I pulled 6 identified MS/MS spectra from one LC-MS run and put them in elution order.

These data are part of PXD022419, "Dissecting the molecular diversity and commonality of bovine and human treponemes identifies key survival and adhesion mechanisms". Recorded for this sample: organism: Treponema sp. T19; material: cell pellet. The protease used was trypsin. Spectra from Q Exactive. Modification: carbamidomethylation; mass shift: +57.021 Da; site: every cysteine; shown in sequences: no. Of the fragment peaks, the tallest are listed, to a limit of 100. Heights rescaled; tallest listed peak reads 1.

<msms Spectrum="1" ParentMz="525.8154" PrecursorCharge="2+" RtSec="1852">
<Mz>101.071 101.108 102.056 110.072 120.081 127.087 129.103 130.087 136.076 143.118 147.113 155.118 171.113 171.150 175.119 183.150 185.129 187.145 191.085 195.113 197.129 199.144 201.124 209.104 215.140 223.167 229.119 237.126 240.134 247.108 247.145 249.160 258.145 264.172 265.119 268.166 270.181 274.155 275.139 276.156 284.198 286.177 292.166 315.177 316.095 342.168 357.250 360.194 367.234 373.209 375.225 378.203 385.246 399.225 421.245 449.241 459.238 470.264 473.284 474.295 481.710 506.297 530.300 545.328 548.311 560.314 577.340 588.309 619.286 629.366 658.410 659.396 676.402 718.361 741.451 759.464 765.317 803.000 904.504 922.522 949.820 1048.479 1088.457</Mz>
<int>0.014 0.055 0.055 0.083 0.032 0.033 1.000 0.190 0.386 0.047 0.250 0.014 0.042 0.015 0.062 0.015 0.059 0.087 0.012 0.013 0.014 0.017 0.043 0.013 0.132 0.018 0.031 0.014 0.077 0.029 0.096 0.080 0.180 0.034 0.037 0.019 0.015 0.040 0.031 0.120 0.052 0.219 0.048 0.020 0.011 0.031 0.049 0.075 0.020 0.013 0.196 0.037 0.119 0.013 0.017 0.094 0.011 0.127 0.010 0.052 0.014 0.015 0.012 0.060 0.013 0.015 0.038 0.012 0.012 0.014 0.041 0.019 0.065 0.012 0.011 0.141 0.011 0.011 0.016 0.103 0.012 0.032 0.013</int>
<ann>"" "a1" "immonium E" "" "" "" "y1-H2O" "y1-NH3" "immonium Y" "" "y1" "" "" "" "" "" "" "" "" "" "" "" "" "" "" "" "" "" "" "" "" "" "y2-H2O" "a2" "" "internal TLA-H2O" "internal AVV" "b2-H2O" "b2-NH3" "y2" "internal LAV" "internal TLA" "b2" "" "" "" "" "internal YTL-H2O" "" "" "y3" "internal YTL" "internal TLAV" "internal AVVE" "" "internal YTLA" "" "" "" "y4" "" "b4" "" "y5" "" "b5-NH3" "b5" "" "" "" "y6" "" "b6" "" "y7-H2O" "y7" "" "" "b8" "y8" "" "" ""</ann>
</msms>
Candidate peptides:
- KYTLAVVEK: 99%
Modified residues: none
Formula: C49H83N11O14
Calculated mass: 1049.6121 Da

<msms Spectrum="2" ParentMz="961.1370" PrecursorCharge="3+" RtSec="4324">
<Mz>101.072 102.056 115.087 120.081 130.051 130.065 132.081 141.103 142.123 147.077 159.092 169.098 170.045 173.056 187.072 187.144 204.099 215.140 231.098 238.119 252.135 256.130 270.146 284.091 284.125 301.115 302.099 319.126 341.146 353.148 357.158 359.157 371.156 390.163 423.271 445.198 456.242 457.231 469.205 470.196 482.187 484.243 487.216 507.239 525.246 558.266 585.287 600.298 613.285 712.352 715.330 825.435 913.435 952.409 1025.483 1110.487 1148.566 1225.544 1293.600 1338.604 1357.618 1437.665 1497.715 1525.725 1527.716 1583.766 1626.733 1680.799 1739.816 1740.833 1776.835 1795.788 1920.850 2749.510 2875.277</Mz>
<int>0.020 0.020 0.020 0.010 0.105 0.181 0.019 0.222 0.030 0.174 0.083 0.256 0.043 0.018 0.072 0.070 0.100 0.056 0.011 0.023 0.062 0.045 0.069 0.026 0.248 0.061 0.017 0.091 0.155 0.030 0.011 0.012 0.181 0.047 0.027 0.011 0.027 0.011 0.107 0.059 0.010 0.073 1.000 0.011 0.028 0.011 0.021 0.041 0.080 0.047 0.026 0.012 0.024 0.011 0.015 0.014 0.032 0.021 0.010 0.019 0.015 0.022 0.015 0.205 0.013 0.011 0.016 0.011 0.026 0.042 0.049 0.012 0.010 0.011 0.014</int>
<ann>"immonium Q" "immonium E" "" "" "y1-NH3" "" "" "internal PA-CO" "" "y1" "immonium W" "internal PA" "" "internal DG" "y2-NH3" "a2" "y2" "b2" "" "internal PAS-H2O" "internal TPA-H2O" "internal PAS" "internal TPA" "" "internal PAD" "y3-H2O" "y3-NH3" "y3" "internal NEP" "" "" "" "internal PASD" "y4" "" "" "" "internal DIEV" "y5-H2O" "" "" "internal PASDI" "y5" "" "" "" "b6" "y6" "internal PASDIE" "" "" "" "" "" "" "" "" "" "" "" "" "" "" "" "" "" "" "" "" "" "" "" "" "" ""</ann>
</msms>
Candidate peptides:
- ITPASDIEVIDREGNEPATWSIPADGQ: 90%
Modified residues: none
Formula: C124H193N33O46
Calculated mass: 2880.3777 Da

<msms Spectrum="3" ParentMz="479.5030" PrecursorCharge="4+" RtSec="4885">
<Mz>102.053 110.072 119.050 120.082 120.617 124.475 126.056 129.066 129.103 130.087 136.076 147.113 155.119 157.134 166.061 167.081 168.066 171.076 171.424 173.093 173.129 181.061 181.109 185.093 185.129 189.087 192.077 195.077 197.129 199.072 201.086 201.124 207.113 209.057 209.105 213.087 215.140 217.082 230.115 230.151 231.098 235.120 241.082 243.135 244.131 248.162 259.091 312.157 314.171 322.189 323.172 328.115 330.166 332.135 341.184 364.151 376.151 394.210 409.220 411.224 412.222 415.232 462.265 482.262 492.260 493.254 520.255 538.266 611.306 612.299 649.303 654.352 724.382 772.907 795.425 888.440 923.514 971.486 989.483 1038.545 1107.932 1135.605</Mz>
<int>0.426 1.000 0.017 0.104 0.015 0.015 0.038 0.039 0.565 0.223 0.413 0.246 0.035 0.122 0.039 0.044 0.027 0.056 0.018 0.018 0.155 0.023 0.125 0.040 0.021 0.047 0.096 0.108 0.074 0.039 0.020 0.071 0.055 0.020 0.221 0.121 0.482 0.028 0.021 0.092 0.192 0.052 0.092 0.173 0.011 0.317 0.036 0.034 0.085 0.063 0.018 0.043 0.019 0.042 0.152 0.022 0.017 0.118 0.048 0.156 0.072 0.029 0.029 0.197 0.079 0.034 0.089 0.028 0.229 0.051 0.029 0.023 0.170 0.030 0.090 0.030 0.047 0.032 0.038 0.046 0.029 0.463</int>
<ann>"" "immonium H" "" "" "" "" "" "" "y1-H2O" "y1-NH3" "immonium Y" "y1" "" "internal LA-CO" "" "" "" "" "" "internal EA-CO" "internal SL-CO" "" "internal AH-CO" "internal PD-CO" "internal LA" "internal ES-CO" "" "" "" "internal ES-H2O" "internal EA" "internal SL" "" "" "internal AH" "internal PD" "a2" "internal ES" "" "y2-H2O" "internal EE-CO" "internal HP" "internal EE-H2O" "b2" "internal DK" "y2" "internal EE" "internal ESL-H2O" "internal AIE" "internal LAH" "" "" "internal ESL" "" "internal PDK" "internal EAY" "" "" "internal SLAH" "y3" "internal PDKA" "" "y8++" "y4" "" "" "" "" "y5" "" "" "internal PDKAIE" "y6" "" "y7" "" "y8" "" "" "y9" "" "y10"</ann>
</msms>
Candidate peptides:
- LEESLAHPDKAIEAYTK: 98%
Modified residues: none
Formula: C85H135N21O29
Calculated mass: 1913.9735 Da

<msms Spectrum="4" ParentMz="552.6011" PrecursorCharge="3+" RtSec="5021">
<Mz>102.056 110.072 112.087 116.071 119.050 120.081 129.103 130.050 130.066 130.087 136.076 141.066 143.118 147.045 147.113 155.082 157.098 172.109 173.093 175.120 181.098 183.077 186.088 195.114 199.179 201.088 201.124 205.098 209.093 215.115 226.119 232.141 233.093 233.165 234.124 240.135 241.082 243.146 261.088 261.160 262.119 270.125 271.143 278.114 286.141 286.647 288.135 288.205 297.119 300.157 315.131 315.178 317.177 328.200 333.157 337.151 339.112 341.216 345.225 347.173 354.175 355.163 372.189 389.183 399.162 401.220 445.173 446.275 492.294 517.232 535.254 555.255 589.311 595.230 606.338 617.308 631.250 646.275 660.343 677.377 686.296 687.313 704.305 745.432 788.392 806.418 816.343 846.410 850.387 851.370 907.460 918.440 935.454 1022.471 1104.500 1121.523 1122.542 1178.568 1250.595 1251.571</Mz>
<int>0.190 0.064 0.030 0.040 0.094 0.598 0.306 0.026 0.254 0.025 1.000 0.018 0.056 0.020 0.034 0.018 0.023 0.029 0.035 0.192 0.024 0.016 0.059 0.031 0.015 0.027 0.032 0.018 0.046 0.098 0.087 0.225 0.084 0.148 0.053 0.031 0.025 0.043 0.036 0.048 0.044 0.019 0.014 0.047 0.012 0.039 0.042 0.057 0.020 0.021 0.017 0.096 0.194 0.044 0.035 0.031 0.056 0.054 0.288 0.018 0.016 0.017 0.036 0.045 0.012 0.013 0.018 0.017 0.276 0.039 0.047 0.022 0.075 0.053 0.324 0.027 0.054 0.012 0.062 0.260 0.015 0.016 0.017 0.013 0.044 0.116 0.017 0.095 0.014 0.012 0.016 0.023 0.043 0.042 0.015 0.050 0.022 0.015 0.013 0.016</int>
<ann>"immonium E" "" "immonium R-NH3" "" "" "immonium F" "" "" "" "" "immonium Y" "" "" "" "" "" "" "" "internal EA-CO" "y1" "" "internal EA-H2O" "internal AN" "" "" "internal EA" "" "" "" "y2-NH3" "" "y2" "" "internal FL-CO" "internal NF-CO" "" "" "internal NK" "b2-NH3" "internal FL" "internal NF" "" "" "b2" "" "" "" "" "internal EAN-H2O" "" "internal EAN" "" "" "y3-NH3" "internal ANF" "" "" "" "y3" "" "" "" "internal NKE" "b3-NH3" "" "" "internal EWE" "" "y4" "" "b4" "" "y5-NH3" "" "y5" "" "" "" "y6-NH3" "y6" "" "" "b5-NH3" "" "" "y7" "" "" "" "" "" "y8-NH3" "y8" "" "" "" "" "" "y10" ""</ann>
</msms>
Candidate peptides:
- YNKEWEEANFLGR: 99%
Modified residues: none
Formula: C75H106N20O23
Calculated mass: 1654.7740 Da

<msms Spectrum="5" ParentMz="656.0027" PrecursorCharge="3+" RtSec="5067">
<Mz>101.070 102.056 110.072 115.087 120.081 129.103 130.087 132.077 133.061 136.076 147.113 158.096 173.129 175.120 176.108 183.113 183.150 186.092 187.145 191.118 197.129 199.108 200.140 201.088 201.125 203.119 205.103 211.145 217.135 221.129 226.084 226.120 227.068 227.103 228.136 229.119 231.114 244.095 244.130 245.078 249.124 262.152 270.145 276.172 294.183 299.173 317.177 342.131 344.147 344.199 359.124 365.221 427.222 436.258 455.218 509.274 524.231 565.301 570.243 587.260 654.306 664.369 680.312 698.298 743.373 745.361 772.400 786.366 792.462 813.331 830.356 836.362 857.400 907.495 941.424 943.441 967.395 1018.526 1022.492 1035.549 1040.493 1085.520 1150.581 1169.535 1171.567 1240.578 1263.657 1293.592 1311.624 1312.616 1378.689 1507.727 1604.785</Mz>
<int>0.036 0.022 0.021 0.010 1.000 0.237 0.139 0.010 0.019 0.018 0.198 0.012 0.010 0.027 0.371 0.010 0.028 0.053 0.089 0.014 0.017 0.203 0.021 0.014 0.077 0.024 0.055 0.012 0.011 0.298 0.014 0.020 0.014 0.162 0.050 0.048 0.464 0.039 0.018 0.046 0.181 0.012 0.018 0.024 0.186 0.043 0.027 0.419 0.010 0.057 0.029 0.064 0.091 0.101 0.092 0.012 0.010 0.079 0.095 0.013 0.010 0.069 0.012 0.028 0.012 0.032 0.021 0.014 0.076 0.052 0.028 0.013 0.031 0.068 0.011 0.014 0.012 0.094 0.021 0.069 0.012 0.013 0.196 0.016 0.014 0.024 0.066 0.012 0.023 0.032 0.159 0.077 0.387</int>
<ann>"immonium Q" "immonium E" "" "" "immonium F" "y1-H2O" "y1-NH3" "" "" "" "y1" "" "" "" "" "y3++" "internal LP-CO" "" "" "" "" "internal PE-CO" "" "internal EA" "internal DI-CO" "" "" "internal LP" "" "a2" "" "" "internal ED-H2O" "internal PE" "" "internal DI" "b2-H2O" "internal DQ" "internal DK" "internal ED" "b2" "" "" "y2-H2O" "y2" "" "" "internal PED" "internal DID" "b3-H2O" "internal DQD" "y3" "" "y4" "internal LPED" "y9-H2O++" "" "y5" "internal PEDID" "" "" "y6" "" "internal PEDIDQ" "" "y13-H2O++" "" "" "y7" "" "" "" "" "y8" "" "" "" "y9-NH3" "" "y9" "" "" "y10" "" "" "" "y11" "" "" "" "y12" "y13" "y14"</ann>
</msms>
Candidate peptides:
- FTLPEDIDQDKVEAAFK: 99%
Modified residues: none
Formula: C89H136N20O30
Calculated mass: 1964.9731 Da

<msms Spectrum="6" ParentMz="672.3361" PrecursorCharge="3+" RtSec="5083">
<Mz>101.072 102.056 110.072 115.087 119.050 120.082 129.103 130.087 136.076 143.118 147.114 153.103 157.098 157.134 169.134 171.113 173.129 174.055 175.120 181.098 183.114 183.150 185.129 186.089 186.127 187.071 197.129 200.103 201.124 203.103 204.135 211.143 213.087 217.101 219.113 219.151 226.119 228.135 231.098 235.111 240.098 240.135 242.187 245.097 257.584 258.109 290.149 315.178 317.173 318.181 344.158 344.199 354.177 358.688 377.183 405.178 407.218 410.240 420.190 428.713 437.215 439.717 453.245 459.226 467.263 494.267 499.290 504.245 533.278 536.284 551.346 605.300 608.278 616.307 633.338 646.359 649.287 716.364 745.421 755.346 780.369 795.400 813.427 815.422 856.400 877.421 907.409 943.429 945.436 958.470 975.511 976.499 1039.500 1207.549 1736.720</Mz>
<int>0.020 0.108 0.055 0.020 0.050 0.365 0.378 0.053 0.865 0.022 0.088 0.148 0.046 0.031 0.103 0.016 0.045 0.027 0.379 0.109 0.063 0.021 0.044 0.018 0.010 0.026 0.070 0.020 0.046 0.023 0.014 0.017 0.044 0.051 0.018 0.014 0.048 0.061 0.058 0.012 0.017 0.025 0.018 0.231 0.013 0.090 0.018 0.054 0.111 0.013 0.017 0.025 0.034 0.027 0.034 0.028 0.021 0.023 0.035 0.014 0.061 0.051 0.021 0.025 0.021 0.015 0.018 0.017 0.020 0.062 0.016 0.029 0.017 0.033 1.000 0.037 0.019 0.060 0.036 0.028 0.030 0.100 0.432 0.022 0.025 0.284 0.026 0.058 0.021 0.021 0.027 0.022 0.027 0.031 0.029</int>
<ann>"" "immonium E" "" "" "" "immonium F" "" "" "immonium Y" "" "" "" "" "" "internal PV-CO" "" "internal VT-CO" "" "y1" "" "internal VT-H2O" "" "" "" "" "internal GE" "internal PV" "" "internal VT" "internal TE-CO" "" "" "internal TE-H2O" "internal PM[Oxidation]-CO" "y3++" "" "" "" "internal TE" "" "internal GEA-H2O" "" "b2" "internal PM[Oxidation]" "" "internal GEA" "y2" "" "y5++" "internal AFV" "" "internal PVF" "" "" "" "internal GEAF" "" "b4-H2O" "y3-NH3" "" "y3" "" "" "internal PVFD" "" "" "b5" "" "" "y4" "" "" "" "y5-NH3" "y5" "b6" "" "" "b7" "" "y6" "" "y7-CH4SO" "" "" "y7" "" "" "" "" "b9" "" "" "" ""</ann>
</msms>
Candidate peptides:
- LKGEAFVTEYPM[Oxidation]PVFDR: 99%
Modified residues: oxidation on M12
Formula: C93H139N21O27S
Calculated mass: 2013.9870 Da